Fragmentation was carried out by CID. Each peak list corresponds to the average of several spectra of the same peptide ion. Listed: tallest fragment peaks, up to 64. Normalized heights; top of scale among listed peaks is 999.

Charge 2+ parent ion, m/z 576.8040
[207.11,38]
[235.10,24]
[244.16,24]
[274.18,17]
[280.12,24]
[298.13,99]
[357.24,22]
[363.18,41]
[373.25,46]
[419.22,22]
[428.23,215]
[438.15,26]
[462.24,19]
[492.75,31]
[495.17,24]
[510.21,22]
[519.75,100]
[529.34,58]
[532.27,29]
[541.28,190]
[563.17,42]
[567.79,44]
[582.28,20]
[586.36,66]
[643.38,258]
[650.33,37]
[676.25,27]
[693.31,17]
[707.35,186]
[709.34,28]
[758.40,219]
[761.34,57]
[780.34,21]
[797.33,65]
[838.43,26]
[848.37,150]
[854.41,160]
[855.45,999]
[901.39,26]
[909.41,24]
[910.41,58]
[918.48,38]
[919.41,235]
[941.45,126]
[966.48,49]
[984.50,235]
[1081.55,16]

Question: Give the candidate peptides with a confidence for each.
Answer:
  APEPDGGGVVVR, 0.99

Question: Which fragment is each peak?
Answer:
  274.18 y(2)
  280.12 b(3)-H2O
  298.13 b(3)
  373.25 y(3)
  419.22 y(9)-H2O²⁺
  428.23 y(9)²⁺
  492.75 y(10)²⁺
  510.21 b(5)
  529.34 y(5)
  532.27 y(11)-H2O²⁺
  541.28 y(11)²⁺
  567.79 prec-H2O²⁺
  586.36 y(6)
  643.38 y(7)
  758.40 y(8)
  780.34 b(9)
  838.43 y(9)-NH3
  855.45 y(9)
  966.48 y(10)-H2O
  984.50 y(10)
  1081.55 y(11)

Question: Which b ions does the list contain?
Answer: b3, b5 and b9.

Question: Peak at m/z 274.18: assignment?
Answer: The peak at m/z 274.18 is assigned to y(2), which represents the last 2 residues (VR), charge 1+.